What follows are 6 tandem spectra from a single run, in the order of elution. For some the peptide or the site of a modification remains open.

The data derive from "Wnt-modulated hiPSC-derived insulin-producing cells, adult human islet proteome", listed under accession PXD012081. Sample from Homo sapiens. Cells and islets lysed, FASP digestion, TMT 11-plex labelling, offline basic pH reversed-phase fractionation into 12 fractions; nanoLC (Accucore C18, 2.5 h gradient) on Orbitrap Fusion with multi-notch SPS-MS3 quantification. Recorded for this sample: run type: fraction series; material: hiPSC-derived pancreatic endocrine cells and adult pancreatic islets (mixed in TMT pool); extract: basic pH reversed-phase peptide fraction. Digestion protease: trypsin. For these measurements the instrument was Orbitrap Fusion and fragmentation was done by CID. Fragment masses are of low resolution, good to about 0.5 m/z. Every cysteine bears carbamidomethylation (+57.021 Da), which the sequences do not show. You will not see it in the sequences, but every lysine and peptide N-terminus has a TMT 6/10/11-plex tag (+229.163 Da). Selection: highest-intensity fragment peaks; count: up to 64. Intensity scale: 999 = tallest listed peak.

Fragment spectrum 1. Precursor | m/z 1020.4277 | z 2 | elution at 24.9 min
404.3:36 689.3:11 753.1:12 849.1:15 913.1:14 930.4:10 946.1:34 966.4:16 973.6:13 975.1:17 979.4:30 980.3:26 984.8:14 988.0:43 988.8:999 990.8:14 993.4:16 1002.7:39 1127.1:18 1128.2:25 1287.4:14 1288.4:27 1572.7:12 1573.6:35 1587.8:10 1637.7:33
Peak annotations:
404.3: y4
First choice: CM[+15.9949]SECPGGYYADATGR
Assignment confidence: very likely, 90%
Share of listed intensity explained: 2%
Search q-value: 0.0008
Residues whose order the peaks leave open: C1-D12, A13-R16

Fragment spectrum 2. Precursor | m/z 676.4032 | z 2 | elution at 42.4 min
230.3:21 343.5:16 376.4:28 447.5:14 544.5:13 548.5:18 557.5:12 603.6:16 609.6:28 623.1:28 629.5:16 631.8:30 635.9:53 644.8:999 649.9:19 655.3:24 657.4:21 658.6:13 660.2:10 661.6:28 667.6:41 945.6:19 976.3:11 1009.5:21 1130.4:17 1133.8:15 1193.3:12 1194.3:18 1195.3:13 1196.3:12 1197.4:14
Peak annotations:
376.4: y1 +K
447.5: y2 +A
548.5: y3 +T
544.5: b3 +LSN
657.4: b4 +L
667.6: p-H2O²⁺
First choice: LSNLM[+15.9949]TAK
Assignment confidence: very likely, 90%
Share of listed intensity explained: 8%
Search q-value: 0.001
Residues whose order the peaks leave open: L1-N3

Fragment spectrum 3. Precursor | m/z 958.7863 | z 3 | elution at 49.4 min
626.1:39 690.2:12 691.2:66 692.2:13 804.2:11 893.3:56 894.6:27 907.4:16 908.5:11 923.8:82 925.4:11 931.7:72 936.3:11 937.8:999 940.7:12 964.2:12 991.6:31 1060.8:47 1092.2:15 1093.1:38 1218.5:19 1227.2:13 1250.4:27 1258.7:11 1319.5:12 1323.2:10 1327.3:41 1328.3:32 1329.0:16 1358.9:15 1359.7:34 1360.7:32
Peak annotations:
893.3: y5
691.2: b4
991.6: b13²⁺
692.2: b4 M+1
First choice: ECGDLCPGTM[+15.9949]EEKPMCEK
Assignment confidence: very likely, 90%
Share of listed intensity explained: 9%
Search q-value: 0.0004
Residues whose order the peaks leave open: E1-D4, L5-K13, P14-K18

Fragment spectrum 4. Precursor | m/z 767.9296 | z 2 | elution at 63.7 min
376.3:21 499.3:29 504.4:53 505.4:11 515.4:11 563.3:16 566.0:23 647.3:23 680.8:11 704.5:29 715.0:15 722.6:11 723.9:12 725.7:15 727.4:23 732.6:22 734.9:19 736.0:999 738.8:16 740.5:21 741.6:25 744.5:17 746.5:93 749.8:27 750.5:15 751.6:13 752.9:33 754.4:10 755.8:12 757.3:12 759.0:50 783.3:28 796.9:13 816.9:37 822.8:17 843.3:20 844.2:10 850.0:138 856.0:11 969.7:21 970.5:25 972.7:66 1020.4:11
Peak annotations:
727.4: y7
972.7: y10 +GST
759.0: p-H2O²⁺
First choice: M[+15.9949]ADGSTALILAAR
Assignment confidence: toss-up, 60%

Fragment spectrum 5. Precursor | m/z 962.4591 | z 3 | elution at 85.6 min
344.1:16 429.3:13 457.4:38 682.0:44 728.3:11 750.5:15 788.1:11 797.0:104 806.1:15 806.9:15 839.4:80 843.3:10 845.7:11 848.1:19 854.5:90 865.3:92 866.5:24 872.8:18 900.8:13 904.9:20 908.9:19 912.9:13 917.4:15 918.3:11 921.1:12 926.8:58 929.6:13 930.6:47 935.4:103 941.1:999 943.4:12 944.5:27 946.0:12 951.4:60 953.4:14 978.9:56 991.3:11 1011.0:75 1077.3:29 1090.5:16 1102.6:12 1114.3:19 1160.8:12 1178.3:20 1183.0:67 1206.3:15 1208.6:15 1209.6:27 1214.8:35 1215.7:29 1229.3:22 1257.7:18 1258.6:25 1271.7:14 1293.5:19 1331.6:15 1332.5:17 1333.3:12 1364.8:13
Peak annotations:
865.3: y7
1077.3: y9 +PD
797.0: y13²⁺
854.5: y14²⁺ +D
1214.8: y20²⁺
904.9: b13²⁺
1011.0: b15²⁺ +PD
944.5: b14-H2O²⁺
866.5: y7 M+1
First choice: NIPQM[+15.9949]SFDDTEREPDQTFSLNR
Assignment confidence: very likely, 90%
Share of listed intensity explained: 19%
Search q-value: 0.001
Residues whose order the peaks leave open: N1-I2, P3-D8, T10-E13, P14-D15, Q16-R22

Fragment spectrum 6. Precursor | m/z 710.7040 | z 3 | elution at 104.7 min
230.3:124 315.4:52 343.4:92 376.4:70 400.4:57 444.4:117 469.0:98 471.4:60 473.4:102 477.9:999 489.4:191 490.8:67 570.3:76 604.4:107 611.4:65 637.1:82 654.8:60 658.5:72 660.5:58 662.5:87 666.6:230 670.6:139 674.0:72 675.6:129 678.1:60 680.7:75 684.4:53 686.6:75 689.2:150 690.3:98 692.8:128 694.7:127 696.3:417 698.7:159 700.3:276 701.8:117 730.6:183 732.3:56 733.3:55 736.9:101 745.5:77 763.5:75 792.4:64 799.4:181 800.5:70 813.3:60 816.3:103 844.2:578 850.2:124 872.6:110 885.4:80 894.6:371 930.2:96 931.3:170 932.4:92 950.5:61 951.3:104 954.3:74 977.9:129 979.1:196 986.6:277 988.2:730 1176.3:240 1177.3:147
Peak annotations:
477.9: y6²⁺
666.6: y9²⁺ +MMD
844.2: y12²⁺ +PEE
894.6: y13²⁺ +T
343.4: b1 +L
444.4: b2 +T
670.6: b4 +PE
799.4: b5 +E
662.5: y3-NH3
763.5: y4-NH3
315.4: a1
800.5: b5 M+1
First choice: LTPEEMMDSSTFKR
Assignment confidence: very likely, 90%
Share of listed intensity explained: 31%
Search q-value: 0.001
Residues whose order the peaks leave open: P3-E4, M6-D8, S9-R14